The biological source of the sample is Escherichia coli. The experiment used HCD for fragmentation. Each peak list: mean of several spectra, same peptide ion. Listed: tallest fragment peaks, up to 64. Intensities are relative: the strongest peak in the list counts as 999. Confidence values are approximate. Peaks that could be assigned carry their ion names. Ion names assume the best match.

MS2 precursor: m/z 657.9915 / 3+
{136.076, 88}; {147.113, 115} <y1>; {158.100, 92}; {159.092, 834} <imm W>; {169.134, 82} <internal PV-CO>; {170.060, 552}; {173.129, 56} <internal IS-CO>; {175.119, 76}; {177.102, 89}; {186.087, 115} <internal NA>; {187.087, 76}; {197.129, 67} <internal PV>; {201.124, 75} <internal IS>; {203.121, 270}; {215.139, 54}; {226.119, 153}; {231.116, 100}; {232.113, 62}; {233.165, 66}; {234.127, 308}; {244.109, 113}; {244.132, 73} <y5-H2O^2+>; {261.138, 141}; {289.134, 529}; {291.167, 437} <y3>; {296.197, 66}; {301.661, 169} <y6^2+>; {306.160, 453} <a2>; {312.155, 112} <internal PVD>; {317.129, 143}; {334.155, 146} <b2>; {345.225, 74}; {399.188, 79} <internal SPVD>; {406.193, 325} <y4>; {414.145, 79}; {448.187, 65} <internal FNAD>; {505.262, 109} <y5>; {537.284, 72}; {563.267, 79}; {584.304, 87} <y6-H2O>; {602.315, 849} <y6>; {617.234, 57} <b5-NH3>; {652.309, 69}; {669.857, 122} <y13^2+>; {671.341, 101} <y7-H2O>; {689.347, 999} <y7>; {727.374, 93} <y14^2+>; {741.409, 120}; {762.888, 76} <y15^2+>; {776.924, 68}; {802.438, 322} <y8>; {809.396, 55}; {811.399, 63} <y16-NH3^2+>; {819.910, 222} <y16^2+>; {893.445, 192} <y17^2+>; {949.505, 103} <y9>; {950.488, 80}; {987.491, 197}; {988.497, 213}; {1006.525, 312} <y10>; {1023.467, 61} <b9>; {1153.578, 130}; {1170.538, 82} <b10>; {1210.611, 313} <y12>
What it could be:
- WFNADKGFGFISPVDGSK | 0.99
PTMs: none | Intensity explained: 64% | Bond coverage: 15 of 17 | Order not fixed by the main ion series: G7-F8, G16-S17